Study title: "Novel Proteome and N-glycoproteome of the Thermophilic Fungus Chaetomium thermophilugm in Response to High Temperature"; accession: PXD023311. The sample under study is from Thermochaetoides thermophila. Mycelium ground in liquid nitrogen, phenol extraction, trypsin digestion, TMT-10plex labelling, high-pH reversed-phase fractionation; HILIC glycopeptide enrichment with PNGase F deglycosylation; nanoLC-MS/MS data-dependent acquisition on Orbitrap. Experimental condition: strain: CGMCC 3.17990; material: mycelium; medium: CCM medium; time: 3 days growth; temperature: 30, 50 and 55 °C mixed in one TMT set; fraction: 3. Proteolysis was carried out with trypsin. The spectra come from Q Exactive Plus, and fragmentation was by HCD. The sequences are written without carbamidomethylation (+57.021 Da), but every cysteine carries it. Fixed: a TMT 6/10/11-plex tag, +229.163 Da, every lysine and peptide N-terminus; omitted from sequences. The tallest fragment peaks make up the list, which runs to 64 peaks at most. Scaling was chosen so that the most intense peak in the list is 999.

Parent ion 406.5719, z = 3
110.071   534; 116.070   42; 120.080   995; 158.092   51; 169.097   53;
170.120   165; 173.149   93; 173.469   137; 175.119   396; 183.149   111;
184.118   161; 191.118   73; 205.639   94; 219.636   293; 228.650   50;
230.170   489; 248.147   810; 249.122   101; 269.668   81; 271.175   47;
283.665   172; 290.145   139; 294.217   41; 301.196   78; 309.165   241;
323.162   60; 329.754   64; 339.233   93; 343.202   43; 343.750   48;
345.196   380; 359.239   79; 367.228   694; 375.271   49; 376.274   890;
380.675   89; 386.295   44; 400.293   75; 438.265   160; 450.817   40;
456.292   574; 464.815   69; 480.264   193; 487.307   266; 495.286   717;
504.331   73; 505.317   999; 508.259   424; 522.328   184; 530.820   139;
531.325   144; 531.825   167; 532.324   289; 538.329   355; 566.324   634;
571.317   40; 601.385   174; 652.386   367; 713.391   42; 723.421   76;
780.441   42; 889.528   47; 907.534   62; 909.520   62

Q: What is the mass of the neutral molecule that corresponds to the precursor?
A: Evaluating 3 × (m/z − 1.00728) gives 1216.694 Da.

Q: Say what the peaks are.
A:
y2 505.317
F immonium 120.080
y1 376.274
b3(2+) 248.147
b3 495.286
b1 367.228
b4 566.324
H immonium 110.071
tag ion 230.170
y3 652.386
a4 538.329
b2(2+) 219.636
y2-H2O 487.307
b4(2+) 283.665
b1(2+) 184.118
b2 438.265
a1 339.233
y4 723.421
y5 780.441
b5 713.391

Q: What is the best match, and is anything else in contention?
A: HAGAFEK
Est. probability: 0.99
Other contenders: none close

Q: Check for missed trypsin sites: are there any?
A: Count: 0.